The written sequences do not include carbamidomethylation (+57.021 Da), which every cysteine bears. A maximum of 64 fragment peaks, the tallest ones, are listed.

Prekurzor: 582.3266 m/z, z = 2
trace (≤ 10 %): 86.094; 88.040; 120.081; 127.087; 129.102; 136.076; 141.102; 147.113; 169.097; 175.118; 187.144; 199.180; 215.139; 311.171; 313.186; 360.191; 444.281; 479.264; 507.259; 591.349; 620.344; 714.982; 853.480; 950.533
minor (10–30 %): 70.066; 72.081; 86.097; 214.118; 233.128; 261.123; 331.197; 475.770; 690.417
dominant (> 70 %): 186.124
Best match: NVPYVFLPSK
Estimated confidence: 0.99
Elemental formula: C57H86N12O14
Error: +0.0 ppm
Explained intensity: 91%
Taxon: Cryptococcus neoformans
Residues whose order the peaks leave open: N1-V2, P8-S9
Identified fragments:
mz,ion
147.113,y1
331.197,y3
444.281,y4
591.349,y5
690.417,y6
853.480,y7
950.533,y8
475.770,y8²⁺
214.118,b2
311.171,b3
129.102,y1-H2O
313.186,y3-H2O
186.124,a2
233.128,int. PY-CO
261.123,int. PY
360.191,int. VPY
507.259,int. PYVF
620.344,int. PYVFL
70.066,immonium P
72.081,immonium V
86.097,immonium L/I
120.081,immonium F
136.076,immonium Y

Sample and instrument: The analysed material came from Cryptococcus neoformans VNI. Sample conditions: strain: clinical isolate 2807 (VNI); material: cytoplasmic protein extract of yeast cells; medium: minimal medium. Digested with trypsin. Instrument for these spectra: Q Exactive HF.